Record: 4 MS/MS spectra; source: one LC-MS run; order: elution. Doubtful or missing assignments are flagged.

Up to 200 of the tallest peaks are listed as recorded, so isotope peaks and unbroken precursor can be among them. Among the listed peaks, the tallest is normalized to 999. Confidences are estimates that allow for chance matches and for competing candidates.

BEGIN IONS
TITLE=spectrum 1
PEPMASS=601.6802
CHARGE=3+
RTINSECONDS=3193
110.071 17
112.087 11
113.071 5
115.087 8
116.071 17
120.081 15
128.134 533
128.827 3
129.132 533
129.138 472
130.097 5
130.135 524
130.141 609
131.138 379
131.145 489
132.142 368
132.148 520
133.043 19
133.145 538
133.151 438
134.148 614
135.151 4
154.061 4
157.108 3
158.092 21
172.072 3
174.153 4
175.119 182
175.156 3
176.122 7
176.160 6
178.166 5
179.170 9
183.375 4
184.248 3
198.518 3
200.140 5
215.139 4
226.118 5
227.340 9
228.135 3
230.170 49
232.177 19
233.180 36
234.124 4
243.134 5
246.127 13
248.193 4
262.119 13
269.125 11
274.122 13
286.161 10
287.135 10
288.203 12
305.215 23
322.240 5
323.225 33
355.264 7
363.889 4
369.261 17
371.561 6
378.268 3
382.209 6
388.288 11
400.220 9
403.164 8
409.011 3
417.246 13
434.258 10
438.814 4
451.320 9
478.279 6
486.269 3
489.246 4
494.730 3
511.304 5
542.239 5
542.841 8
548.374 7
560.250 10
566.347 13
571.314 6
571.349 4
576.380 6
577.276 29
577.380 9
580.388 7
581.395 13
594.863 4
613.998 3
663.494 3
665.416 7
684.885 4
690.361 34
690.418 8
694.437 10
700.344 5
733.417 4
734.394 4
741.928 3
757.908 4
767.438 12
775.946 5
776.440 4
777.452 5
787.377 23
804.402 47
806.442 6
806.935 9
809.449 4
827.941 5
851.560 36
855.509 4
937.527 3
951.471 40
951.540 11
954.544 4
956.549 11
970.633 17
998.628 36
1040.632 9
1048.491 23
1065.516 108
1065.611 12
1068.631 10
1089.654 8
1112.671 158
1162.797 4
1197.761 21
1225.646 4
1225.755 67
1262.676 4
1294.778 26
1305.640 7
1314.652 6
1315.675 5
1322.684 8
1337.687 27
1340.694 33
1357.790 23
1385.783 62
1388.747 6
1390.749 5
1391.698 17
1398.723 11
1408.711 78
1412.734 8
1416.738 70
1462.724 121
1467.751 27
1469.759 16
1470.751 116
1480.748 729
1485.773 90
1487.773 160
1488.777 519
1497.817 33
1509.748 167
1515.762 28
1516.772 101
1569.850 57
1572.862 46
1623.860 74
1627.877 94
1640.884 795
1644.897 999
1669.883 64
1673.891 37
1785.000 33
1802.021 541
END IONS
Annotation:
112.09  imm. R-NH3
120.08  imm. F
128.13  reporter
129.13  reporter
129.14  reporter
130.14  reporter
130.14  reporter
131.14  reporter
131.15  reporter
132.14  reporter
132.15  reporter
133.04  imm. C(cam)
133.15  reporter
133.15  reporter
134.15  reporter
135.15  reporter
157.11  y1-H2O
158.09  y1-NH3
175.12  y1
176.12  y1 isotope
287.14  y2-NH3
305.22  cleaved tag
369.26  b1++
400.22  y3-NH3
417.25  y3
560.25  y4-NH3
577.28  y4
684.89  b6-NH3++
690.36  y5
787.38  y6-NH3
804.40  y6
851.56  b2
951.47  y7
970.63  a3
998.63  b3
1048.49  y8-NH3
1065.52  y8
1112.67  b4
1197.76  a5
1225.76  b5
1357.79  a6
1385.78  b6
1802.02  parent
Likeliest peptide: [TMTpro]-K[TMTpro]NFNIC[Carbamidomethyl]LER with an M+1 precursor
Reliability: 0.90

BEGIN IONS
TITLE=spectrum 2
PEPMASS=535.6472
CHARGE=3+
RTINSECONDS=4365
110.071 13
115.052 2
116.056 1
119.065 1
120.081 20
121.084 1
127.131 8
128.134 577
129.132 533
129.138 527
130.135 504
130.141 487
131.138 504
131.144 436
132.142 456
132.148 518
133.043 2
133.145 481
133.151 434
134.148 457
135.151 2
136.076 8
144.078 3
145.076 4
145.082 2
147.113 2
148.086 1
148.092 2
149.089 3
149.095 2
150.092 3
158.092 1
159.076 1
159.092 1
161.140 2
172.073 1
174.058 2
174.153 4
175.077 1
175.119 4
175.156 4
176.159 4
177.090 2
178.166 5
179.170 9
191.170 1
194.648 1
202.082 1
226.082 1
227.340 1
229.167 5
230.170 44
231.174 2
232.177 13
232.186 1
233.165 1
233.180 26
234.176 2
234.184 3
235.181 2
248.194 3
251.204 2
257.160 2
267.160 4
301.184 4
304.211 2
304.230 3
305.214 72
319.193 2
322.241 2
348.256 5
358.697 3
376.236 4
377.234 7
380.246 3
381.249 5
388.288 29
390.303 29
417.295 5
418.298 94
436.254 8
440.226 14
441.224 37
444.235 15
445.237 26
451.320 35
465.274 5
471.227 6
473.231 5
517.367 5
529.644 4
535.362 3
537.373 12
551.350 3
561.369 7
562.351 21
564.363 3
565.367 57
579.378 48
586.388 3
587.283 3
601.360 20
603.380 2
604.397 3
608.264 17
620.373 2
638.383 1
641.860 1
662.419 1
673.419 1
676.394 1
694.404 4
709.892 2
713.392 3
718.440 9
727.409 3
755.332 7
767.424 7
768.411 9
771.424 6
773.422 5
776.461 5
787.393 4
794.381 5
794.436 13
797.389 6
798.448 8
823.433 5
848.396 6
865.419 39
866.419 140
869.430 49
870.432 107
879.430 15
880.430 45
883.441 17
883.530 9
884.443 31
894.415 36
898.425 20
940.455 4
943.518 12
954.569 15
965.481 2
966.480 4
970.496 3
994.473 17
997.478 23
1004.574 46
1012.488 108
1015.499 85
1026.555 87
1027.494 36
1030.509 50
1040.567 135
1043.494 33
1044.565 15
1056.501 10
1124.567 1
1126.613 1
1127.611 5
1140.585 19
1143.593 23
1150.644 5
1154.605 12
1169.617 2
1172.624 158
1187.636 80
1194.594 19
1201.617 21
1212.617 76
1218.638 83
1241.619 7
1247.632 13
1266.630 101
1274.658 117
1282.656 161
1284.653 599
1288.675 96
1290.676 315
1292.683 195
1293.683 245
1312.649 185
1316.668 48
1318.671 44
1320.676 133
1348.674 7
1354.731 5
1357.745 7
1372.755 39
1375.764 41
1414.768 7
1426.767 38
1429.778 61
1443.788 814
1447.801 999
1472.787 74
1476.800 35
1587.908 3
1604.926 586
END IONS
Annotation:
120.08  imm. F
121.08  imm. F isotope
127.13  reporter
128.13  reporter
129.13  reporter
129.14  reporter
130.14  reporter
130.14  reporter
131.14  reporter
131.14  reporter
132.14  reporter
132.15  reporter
133.15  reporter
133.15  reporter
134.15  reporter
135.15  reporter
305.21  cleaved tag
358.70  y3++
390.30  a1
418.30  b1
451.32  y1
529.64  parent-H2O+++
537.37  a2
561.37  y2-H2O
562.35  y2-NH3
565.37  b2
579.38  y2
662.42  b3
776.46  b5
943.52  y6
1026.56  b7
1040.57  y7
1126.61  a8
1154.61  b8
1169.62  y8-H2O
1187.64  y8
1604.93  parent
Likeliest peptide: [TMTpro]-LFPGGLDQK[TMTpro] + a sodium ion in place of a proton (+21.982 Da) (site open)
Reliability: 0.40

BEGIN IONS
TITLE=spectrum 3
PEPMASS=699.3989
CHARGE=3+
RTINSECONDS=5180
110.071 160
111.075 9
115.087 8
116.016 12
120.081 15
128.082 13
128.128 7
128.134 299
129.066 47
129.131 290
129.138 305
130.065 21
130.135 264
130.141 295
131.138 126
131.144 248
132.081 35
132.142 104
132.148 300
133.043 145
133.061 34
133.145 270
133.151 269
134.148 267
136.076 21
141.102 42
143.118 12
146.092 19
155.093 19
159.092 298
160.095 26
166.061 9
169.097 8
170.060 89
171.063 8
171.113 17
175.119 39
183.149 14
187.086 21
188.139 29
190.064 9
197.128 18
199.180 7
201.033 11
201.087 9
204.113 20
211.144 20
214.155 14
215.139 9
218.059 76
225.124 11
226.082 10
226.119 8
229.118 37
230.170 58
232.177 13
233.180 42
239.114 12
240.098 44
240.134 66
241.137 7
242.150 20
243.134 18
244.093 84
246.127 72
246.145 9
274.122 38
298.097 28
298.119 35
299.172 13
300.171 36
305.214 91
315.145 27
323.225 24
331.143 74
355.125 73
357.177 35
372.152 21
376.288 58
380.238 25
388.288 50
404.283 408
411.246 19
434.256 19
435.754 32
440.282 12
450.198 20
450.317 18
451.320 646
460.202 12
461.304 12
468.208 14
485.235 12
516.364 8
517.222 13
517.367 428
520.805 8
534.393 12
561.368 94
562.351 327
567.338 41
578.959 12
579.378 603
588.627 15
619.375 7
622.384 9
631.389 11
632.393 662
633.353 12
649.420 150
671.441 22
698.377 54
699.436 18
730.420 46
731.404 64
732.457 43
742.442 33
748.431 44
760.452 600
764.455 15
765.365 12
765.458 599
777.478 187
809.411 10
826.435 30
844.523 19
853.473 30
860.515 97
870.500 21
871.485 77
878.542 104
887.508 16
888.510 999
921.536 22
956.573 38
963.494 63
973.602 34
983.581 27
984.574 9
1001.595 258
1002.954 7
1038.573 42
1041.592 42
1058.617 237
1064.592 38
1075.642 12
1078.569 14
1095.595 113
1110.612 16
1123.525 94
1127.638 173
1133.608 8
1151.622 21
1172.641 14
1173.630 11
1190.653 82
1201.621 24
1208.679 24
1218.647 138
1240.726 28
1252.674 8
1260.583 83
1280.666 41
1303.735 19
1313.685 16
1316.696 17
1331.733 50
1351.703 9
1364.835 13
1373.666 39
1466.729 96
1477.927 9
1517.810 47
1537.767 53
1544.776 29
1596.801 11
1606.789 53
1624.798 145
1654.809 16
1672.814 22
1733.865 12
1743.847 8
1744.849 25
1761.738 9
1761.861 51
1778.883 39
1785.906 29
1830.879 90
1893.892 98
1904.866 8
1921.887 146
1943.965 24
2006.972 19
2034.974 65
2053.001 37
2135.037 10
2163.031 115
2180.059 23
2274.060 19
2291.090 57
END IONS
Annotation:
128.13  reporter
128.13  reporter
129.13  reporter
129.14  reporter
130.14  reporter
130.14  reporter
131.14  reporter
131.14  reporter
132.14  reporter
132.15  reporter
133.04  imm. C(cam)
133.15  reporter
133.15  reporter
134.15  reporter
143.12  LG-CO internal
159.09  imm. W
160.10  imm. W isotope
171.11  LG internal
190.06  GC[Carbamidomethyl]-CO internal
214.16  QL-CO internal
218.06  GC[Carbamidomethyl] internal
229.12  LD internal
242.15  QL internal
244.09  DQ internal
246.13  C[Carbamidomethyl]L-CO internal
274.12  C[Carbamidomethyl]L internal
299.17  QLG internal
300.17  LW internal
305.21  cleaved tag
315.15  WQ internal
331.14  LGC[Carbamidomethyl] internal
357.18  LDQ internal
372.15  DQQ internal
376.29  a1
404.28  b1
451.32  y1
460.20  C[Carbamidomethyl]LW internal
485.24  LDQQ internal
517.22  GC[Carbamidomethyl]LW internal
517.37  b2
561.37  y2-H2O
562.35  y2-NH3
579.38  y2
632.39  b3
732.46  a4
742.44  b4-H2O
748.43  y3-NH3
760.45  b4
765.46  y3
860.52  a5
870.50  b5-H2O
871.49  b5-NH3
878.54  y4
888.51  b5
973.60  a6
983.58  b6-H2O
1001.60  b6
1038.57  y5
1041.59  b7-NH3
1058.62  b7
1078.57  y6-NH3
1095.60  y6
1190.65  a8
1201.62  b8-NH3
1208.68  y7
1218.65  b8
1303.74  a9
1331.73  b9
1517.81  b10
Likeliest peptide: [TMTpro]-VLDQQLGC[Carbamidomethyl]LWQK[TMTpro]
Reliability: 0.99

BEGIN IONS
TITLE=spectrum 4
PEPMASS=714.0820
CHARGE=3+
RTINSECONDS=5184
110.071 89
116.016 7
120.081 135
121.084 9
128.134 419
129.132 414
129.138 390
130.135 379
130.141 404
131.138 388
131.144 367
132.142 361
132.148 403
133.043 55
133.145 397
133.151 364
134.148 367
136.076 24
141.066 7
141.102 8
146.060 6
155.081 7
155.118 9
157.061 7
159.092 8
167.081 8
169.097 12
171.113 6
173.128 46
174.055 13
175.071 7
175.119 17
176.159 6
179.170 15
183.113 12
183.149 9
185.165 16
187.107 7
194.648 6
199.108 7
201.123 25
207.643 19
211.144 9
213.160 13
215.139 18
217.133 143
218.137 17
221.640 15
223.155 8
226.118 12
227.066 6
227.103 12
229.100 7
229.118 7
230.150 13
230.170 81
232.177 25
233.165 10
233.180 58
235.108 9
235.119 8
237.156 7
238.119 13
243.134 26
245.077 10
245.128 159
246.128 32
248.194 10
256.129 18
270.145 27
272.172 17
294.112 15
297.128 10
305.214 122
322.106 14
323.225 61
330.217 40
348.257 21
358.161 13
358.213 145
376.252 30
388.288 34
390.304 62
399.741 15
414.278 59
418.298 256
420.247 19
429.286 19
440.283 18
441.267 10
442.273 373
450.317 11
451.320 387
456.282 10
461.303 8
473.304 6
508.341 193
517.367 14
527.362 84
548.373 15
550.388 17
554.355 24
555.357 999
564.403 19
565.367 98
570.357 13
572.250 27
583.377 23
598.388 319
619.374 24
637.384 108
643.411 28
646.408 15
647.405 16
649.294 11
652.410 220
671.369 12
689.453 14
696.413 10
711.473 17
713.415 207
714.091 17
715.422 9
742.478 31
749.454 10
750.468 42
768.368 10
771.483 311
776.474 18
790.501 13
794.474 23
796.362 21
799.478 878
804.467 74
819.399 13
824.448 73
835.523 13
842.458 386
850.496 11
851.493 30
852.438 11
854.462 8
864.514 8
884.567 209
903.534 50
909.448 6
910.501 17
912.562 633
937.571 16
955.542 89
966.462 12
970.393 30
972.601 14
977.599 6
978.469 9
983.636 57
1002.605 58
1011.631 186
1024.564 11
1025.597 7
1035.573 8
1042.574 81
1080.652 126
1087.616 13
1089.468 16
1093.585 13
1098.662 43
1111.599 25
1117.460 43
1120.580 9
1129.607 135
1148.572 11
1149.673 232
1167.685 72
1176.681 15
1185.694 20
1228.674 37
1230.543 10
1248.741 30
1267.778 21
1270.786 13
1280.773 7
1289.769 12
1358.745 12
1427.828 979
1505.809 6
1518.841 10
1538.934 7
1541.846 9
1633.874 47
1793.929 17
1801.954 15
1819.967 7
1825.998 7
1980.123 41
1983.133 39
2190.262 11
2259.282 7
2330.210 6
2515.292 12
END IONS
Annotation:
110.07  imm. H
120.08  imm. F
121.08  imm. F isotope
128.13  reporter
129.13  reporter
129.14  reporter
130.14  reporter
130.14  reporter
131.14  reporter
131.14  reporter
132.14  reporter
132.15  reporter
133.15  reporter
133.15  reporter
134.15  reporter
157.06  SS-H2O internal
169.10  VS-H2O internal
173.13  SI-CO internal
175.07  SS internal
183.11  SI-H2O internal
183.15  IP-CO internal
185.17  LV-CO internal
187.11  VS internal
201.12  SI internal
211.14  IP internal
213.16  LV internal
215.14  IE-CO internal
217.13  PF-CO internal
218.14  PF-CO internal isotope
221.64  b1++
227.07  ED-H2O internal
243.13  IE internal
245.08  ED internal
245.13  PF internal
305.21  cleaved tag
358.16  IED internal
358.21  IPF internal
414.28  a1
442.27  b1
451.32  y1
527.36  a2
555.36  b2
598.39  y2
652.41  b3
771.48  a4
799.48  b4
824.45  y4-H2O
842.46  y4
884.57  a5
912.56  b5
955.54  y5
983.64  a6
1011.63  b6
1024.56  y6-H2O
1042.57  y6
1080.65  b7-H2O
1098.66  b7
1111.60  y7-H2O
1129.61  y7
1167.69  b8-H2O
1185.69  b8
1228.67  y8
1280.77  b9-H2O
1427.83  b10
Likeliest peptide: [TMTpro]-HIPFLVSSIEDFK[TMTpro]
Reliability: 0.99

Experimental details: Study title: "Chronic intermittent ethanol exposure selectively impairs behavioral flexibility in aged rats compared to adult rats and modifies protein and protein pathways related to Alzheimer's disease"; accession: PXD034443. Species: Rattus norvegicus. Sample conditions: material: hippocampus; time: aged (70 weeks old at start); tmt mix: ethanol gavage and water gavage rats; fraction: 15. Proteins were subjected to digestion with trypsin. Acquisition was done on Q Exactive HF.